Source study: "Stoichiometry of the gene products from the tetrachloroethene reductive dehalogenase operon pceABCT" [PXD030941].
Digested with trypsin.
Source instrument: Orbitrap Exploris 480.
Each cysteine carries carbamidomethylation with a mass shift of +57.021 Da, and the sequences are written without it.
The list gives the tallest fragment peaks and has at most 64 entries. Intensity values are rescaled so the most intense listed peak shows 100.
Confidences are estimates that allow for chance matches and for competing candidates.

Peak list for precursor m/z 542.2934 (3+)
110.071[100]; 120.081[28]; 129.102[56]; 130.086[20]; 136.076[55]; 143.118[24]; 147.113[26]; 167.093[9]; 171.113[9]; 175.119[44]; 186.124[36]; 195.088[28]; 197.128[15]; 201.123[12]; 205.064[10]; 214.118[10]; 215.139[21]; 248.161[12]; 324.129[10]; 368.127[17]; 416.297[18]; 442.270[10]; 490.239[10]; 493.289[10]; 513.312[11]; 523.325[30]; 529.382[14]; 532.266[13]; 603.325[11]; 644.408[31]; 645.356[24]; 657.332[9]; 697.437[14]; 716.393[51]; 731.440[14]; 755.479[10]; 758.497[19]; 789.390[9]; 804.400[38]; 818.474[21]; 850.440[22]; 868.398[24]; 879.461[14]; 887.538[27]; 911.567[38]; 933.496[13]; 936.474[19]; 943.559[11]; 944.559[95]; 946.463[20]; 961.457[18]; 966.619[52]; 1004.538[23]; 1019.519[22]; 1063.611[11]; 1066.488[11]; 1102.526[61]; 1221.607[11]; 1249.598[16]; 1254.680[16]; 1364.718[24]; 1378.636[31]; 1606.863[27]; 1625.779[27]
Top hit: ELQHIADSSDLLKR
P(correct): 99%
Next best: none
Modified residues: none | Elemental formula: C69H117N21O24 | Theoretical neutral mass: 1623.8580 Da | Precursor error: +0.2 ppm | Cleavages seen: 9 of 13 | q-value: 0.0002 | Specificity: one end was not made by the enzyme
Peak assignments: 110.071 = H immonium; 175.119 = y1; 644.408 = y5; 1364.718 = y12-H2O; 1004.538 = y9; 818.474 = y7; 215.139 = a2; 416.297 = y3; 1254.680 = y11; 529.382 = y4; 731.440 = y6; 933.496 = y8; 603.325 = b5-H2O; 490.239 = b4-H2O; 789.390 = b7-H2O